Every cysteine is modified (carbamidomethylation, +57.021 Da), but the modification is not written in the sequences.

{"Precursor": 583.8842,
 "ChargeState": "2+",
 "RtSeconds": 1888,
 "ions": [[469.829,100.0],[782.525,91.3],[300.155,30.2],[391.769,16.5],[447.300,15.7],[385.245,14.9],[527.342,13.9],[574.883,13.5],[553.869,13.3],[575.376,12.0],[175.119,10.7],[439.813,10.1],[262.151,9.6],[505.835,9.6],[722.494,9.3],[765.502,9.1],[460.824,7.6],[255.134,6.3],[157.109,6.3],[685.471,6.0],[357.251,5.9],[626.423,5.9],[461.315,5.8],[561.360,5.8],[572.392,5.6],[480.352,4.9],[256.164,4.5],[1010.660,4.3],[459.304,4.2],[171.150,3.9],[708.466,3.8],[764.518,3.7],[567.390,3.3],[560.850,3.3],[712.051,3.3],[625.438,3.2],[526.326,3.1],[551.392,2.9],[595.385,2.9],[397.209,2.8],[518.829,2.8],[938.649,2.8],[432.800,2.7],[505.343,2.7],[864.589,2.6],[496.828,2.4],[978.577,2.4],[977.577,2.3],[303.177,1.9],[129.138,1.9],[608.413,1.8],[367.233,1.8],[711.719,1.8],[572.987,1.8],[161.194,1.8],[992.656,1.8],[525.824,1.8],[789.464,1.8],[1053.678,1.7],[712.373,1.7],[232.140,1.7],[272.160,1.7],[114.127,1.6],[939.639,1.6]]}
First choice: IDK(+28.03)PILK(+28.03)AGR, very likely, 90%
Formula: C54H99N15O13
Calculated monoisotopic mass: 1165.7547 Da
Cleavages seen: 9 of 9
Fragment matches: y1-H2O at 157.11, y1 at 175.12, y2 at 232.14, internal DK(+28.03) at 272.16, y3 at 303.18, a3 at 357.25, b3-H2O at 367.23, b3 at 385.25, y7++ at 391.77, b7++ at 432.80, y4 at 459.30, y8-NH3++ at 461.32, y8++ at 469.83, internal K(+28.03)PIL at 480.35, b9++ at 496.83, y9-NH3++ at 518.83, y9++ at 527.34, internal PILK(+28.03)A at 551.39, a5 at 567.39, y5 at 572.39, p-H2O++ at 574.88, p-NH3++ at 575.38, b5 at 595.39, internal PILK(+28.03)AG at 608.41, y6 at 685.47, b6 at 708.47, y7-NH3 at 765.50, y7 at 782.53, b7 at 864.59, y8 at 938.65, b9 at 992.66, y9 at 1053.68

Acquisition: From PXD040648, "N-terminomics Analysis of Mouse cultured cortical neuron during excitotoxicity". Organism of origin: Mus musculus. Sample details: strain: C57BL/6; material: primary cortical neurons (embryonic, 7 days in vitro); medium: neurobasal medium with B27; extract: N-terminal peptide enrichment (TAILS); fraction: fraction 2. For digestion, trypsin was used. Recorded with HCD fragmentation (instrument: LTQ Orbitrap).